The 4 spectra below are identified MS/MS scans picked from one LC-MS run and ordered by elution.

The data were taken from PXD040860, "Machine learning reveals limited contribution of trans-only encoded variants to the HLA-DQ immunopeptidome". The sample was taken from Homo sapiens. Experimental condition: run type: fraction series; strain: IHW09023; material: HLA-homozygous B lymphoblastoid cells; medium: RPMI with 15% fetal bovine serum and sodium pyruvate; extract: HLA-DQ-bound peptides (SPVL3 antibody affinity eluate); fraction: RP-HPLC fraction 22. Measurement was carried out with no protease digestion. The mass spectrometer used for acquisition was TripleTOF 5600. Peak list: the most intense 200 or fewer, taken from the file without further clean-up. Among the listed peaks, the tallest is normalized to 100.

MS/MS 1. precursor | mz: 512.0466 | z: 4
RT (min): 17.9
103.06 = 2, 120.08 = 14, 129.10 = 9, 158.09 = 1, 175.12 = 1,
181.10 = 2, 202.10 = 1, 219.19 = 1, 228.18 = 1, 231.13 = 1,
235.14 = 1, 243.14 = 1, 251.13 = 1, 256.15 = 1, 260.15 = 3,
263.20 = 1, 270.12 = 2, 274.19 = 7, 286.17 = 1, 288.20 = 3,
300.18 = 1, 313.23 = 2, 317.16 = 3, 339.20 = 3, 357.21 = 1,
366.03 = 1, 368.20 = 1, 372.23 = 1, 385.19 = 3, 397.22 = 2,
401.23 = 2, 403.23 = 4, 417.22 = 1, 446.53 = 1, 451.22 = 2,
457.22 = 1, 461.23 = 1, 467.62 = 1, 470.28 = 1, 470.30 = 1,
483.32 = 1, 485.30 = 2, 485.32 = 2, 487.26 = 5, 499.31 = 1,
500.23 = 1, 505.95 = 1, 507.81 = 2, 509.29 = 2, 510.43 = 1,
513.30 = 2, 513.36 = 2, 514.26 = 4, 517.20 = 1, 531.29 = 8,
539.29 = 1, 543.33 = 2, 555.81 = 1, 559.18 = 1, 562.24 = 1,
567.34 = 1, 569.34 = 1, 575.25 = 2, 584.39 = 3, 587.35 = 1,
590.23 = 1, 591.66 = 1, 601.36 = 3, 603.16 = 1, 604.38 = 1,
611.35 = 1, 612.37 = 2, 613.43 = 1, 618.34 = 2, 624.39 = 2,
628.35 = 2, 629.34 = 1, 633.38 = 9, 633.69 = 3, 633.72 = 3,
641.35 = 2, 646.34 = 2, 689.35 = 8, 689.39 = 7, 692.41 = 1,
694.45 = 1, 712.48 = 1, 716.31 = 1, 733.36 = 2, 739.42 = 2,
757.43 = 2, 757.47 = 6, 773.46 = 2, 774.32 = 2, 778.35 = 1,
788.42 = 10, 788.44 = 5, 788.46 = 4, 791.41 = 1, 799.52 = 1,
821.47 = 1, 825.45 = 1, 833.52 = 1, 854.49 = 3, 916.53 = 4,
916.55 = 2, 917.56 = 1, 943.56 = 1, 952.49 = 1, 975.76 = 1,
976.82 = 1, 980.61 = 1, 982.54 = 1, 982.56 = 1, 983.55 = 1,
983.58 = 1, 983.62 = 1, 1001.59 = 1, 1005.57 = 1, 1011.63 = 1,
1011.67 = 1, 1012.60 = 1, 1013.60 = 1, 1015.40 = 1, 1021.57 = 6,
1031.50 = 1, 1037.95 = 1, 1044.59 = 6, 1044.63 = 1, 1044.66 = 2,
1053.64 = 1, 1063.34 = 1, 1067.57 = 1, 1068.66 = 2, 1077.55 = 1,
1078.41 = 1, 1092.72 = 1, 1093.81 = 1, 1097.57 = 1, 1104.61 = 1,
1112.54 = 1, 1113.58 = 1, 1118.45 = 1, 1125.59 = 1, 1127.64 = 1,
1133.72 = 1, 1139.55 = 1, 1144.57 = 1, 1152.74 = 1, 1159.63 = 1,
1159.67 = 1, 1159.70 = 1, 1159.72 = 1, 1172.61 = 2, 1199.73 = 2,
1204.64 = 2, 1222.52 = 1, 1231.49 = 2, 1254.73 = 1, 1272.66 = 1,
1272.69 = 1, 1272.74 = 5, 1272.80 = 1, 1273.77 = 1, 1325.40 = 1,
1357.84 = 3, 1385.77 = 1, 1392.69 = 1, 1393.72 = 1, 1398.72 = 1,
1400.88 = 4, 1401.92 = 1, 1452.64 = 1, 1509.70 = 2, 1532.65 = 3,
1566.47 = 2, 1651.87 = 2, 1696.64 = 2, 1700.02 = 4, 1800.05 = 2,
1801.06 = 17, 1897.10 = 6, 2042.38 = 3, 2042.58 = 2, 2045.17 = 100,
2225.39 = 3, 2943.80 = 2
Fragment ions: 120.08 (immonium F), 158.09 (y1-NH3), 175.12 (y1), 274.19 (y2), 372.23 (internal-DKK), 385.19 (internal-PTW), 403.23 (y3), 467.62 (y12^3), 470.30 (internal-LKLD), 514.26 (b4-H2O), 531.29 (y4), 567.34 (y14^3), 628.35 (y11-NH3^2), 633.38 (y16^3), 689.35 (y6), 692.41 (y12-NH3^2), 757.47 (y13^2), 773.46 (b6), 788.42 (y7), 916.53 (y8), 1001.59 (b8), 1044.59 (y9), 1159.63 (y10), 1254.73 (y11-H2O), 1272.74 (y11), 1400.88 (y12), 1700.02 (y14), 1801.06 (y15), 2045.17 (parent)
Candidates: {"FPTWLKLDKKVSAQEVR": 0.99}

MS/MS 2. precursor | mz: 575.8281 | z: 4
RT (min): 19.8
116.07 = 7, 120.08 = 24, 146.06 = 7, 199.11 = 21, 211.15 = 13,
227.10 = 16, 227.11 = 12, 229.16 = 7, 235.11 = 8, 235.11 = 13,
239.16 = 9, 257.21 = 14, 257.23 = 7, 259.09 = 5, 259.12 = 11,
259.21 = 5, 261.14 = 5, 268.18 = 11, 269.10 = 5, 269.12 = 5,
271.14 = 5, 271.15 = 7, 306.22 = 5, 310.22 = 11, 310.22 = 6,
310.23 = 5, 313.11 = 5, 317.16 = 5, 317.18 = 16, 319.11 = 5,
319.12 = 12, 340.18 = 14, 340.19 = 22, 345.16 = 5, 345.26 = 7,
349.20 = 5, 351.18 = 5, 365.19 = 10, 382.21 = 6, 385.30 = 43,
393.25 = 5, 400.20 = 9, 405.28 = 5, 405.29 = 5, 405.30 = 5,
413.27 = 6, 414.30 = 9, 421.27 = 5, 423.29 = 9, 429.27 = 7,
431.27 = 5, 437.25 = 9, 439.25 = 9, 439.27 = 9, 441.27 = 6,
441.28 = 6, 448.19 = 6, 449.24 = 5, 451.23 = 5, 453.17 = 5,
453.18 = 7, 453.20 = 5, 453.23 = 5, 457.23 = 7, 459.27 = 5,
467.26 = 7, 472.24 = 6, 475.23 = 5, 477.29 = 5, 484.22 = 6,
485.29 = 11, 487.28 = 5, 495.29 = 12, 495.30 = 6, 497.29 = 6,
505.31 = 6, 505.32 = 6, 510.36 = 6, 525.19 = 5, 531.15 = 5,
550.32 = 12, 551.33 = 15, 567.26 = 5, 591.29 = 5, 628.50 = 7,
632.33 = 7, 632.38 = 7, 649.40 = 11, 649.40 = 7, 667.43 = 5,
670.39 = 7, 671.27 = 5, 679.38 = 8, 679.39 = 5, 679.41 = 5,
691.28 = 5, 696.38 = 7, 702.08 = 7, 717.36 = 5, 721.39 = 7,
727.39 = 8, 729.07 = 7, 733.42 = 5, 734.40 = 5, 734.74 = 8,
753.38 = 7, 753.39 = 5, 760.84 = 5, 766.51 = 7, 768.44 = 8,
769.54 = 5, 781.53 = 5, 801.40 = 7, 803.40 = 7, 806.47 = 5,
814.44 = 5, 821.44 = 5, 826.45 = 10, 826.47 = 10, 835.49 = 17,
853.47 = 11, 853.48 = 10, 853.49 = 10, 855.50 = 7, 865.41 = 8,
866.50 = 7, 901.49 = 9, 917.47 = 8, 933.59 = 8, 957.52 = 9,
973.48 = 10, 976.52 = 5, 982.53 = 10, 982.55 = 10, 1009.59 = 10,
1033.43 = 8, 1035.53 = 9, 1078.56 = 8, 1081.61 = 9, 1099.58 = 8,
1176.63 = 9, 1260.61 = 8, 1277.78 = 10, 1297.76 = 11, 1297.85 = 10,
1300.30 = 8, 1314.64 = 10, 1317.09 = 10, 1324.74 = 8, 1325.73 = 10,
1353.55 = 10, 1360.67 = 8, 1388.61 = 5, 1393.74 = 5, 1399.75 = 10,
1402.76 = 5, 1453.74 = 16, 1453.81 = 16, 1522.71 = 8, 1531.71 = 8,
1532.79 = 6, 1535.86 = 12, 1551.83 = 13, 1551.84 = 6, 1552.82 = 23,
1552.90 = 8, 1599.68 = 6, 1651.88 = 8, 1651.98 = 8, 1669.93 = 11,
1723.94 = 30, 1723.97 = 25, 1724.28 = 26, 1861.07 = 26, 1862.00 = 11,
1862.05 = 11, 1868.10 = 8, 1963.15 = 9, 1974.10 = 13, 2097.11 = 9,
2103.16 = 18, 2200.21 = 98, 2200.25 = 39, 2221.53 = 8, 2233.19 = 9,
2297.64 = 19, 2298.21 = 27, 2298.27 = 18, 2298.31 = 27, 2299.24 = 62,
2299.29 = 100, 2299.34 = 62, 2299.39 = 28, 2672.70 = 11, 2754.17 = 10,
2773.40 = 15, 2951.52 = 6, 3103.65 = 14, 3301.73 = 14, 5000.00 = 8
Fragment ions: 259.12 (y2-NH3), 439.25 (b4), 487.28 (y4-H2O), 505.31 (y4), 649.40 (b6), 702.08 (y18^3), 727.39 (y12^2), 734.40 (y19^3), 734.74 (y19^3 isotope), 826.45 (y14^2), 835.49 (y7-H2O), 853.47 (y7), 982.53 (y8), 1081.61 (y9), 1324.74 (y11), 1325.73 (y11 isotope), 1453.74 (y12), 1552.82 (y13), 1651.88 (y14), 1862.00 (y16)
Candidates: {"VPELPLVVEDKVEGYKKTKE": 0.90}

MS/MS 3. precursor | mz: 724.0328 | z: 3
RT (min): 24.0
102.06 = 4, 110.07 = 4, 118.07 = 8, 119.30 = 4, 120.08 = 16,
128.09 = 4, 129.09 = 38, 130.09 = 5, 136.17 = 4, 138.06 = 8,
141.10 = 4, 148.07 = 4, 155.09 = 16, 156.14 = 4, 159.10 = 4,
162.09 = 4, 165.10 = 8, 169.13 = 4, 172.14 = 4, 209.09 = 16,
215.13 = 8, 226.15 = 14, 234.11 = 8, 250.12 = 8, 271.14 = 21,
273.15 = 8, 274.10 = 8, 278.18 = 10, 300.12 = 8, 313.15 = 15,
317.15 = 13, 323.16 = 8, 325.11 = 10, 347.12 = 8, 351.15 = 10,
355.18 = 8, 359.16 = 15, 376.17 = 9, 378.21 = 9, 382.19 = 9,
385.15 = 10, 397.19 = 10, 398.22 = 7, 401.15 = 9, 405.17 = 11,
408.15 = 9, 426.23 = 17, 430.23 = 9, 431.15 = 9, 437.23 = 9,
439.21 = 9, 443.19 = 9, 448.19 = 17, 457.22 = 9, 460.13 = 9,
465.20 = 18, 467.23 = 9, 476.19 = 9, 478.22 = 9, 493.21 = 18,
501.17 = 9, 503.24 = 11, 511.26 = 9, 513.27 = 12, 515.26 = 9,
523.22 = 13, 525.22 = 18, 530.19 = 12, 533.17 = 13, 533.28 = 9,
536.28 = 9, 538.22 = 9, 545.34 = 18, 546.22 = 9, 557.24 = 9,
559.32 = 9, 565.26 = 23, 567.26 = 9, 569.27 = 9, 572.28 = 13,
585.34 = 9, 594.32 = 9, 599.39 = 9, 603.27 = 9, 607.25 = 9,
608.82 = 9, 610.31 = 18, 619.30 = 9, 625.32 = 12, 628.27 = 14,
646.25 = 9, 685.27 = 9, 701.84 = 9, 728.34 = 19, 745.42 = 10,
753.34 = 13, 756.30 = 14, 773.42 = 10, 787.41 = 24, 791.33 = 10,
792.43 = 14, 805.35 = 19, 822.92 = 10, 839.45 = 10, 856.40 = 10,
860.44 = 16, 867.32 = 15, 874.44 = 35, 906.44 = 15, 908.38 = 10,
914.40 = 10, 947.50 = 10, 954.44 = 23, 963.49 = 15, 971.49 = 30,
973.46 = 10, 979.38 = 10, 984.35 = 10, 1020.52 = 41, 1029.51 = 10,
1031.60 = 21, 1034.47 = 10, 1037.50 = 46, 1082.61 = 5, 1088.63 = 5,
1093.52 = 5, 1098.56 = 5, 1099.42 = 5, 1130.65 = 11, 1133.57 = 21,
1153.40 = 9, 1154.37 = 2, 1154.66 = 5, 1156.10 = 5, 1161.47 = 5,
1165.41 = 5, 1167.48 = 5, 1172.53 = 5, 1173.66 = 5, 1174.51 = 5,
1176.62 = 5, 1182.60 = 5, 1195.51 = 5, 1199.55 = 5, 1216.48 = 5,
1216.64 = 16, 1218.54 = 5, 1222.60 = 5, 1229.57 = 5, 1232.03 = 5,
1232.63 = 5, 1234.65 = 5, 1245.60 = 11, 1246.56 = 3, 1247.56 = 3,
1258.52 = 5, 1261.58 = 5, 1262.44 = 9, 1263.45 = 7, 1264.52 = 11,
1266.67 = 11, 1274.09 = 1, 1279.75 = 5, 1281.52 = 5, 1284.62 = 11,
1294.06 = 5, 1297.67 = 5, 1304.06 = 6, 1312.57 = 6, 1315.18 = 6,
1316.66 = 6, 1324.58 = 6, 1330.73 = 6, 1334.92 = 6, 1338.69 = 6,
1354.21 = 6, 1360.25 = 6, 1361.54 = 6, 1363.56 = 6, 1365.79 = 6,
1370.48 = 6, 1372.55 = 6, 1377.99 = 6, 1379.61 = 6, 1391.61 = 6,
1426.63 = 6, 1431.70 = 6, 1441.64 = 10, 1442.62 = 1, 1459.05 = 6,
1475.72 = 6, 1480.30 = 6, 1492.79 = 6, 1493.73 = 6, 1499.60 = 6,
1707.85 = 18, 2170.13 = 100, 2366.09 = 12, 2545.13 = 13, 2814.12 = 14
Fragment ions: 120.08 (immonium F), 130.09 (y1-NH3), 567.26 (y9-NH3^2), 585.34 (y4), 773.42 (b7-H2O), 787.41 (y6), 856.40 (y7-H2O), 874.44 (y7), 906.44 (b8), 971.49 (y16^2), 1020.52 (b9), 1037.50 (y8), 1133.57 (b10), 1379.61 (y11), 1475.72 (y12-NH3), 1492.79 (y12), 1707.85 (y14)
Candidates: {"LDFSSKLDNIYSSDKFYK": 0.90}

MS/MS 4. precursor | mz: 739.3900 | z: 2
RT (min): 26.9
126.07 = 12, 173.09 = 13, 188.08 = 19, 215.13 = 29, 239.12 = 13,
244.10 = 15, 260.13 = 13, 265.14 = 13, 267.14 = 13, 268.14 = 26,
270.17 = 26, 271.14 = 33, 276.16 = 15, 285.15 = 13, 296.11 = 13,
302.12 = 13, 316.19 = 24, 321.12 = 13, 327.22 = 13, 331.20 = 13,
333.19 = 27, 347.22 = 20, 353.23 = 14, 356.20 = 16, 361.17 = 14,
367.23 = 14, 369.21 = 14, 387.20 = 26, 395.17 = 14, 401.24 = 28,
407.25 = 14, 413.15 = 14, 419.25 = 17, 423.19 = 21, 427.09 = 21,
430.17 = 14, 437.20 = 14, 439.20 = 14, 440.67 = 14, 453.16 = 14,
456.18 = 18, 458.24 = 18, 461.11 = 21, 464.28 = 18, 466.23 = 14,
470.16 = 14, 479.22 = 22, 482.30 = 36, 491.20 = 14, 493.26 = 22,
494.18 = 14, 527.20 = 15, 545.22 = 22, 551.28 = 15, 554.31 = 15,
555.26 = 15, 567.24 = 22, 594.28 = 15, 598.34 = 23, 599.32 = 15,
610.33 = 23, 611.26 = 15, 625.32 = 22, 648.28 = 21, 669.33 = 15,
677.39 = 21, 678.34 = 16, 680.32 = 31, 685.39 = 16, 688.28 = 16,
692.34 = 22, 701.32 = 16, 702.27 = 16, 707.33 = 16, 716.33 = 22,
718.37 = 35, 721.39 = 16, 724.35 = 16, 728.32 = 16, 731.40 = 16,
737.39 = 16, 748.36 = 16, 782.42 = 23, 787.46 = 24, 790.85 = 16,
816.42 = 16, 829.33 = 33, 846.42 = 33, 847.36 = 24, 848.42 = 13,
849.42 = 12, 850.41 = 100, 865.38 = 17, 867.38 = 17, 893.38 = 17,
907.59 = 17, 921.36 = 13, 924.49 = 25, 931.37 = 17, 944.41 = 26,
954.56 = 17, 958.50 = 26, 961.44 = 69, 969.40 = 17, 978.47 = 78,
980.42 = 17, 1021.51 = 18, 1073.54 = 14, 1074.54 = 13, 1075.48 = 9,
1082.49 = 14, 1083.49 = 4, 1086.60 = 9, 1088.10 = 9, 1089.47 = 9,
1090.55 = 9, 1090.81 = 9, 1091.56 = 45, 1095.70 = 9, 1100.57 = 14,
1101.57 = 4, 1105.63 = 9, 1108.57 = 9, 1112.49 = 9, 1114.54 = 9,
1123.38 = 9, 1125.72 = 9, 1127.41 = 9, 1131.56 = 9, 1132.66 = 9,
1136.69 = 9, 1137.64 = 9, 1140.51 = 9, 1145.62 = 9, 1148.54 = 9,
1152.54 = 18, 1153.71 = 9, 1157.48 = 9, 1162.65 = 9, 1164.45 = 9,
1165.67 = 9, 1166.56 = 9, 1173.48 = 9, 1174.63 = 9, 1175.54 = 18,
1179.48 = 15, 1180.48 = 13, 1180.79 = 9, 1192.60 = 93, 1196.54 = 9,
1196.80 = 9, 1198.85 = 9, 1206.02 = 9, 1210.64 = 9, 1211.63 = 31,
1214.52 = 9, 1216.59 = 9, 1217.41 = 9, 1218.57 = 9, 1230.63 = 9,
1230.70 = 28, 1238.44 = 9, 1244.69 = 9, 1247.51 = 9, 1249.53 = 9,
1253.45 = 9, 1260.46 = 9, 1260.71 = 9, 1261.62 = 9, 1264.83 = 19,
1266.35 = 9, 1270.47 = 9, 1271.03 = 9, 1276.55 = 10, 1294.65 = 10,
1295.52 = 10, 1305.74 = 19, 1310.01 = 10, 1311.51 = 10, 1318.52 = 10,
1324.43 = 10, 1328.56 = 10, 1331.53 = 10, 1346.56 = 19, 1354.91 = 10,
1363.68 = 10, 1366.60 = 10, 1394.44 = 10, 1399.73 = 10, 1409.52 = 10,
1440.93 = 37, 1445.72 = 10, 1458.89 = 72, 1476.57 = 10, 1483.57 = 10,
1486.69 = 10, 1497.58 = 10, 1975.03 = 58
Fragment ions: 173.09 (b2), 316.19 (internal-TLT), 327.22 (internal-GIR), 369.21 (b4-H2O), 482.30 (b5-H2O), 680.32 (y5), 685.39 (b7), 850.41 (y7), 954.56 (b9), 961.44 (y8-NH3), 978.47 (y8), 1073.54 (y9-H2O), 1074.54 (y9-H2O isotope), 1091.56 (y9), 1192.60 (y10), 1230.70 (b11)
Candidates: {"ATLTIQGIRFEDN": 0.99}